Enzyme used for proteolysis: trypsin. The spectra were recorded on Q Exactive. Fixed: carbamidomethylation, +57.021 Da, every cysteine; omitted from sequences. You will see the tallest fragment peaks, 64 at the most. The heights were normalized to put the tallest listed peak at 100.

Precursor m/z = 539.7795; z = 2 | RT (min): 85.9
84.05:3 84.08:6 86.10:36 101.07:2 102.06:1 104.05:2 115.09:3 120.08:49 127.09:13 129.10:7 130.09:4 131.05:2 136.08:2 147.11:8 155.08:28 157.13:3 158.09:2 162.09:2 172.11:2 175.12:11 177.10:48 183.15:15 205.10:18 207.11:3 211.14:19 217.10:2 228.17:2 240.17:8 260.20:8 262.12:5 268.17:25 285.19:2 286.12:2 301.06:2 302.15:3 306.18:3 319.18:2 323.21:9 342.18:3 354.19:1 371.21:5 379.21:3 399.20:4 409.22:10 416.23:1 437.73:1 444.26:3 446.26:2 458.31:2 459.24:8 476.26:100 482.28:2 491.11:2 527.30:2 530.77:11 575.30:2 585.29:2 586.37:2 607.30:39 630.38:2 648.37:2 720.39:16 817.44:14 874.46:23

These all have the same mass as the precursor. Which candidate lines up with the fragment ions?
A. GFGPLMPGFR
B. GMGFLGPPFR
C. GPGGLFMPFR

Answer: A, GFGPLMPGFR. Matched ions (b and y): 11 for A, 1 for B and 2 for C.

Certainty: 99%
Matched peaks:
476.26  y4
120.08  immonium F
177.10  a2
607.30  y5
86.10  immonium L/I
155.08  int GP
268.17  int GPL
874.46  y8
211.14  int PL
205.10  b2
720.39  y6
183.15  int PL-CO
817.44  y7
127.09  int GP-CO
175.12  y1
530.77  parent-H2O 2+
409.22  y7 2+
459.24  y4-NH3
262.12  b3
399.20  int GPLM
302.15  int FGP
342.18  int PLM
379.21  y3
585.29  b6-H2O
158.09  y1-NH3
104.05  immonium M
286.12  int MPG
437.73  y8 2+